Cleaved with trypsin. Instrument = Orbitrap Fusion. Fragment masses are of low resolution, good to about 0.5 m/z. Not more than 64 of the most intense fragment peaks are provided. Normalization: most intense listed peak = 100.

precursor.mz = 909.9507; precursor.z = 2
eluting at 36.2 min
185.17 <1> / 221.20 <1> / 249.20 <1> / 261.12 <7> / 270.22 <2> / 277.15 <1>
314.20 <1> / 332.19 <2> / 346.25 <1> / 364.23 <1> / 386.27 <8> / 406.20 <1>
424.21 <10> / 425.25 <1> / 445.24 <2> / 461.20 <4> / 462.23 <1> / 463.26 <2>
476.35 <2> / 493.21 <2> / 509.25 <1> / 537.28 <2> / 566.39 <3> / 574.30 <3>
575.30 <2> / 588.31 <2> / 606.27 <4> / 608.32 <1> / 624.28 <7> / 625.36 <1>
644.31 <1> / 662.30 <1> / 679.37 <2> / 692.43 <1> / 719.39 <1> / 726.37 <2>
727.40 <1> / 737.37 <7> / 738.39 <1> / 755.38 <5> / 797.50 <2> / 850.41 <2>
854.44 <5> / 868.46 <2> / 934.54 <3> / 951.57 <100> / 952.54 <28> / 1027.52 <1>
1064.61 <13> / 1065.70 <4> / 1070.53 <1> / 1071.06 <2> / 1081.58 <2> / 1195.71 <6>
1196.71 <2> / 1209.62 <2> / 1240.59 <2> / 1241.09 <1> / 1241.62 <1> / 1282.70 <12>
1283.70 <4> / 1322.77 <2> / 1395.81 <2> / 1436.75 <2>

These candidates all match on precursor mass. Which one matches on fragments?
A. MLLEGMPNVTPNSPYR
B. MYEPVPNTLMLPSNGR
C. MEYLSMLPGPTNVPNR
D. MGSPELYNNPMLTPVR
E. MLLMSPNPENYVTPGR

Which one? C, MEYLSMLPGPTNVPNR.

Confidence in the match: almost certain, 99%
Fragment assignments: [(951.57, "y9"), (952.54, "y9 isotope"), (1064.61, "y10"), (1282.70, "y12"), (424.21, "b3"), (386.27, "y3"), (624.28, "b5"), (261.12, "b2"), (737.37, "b6-H2O"), (1195.71, "y11"), (854.44, "y8"), (755.38, "b6"), (1283.70, "y12 isotope"), (606.27, "b5-H2O"), (1065.70, "y10 isotope"), (934.54, "y9-NH3"), (537.28, "b4"), (476.35, "y9^2"), (1196.71, "y11 isotope"), (797.50, "y7"), (850.41, "b7-H2O"), (625.36, "b5 isotope"), (425.25, "b3 isotope"), (738.39, "b6-H2O isotope")]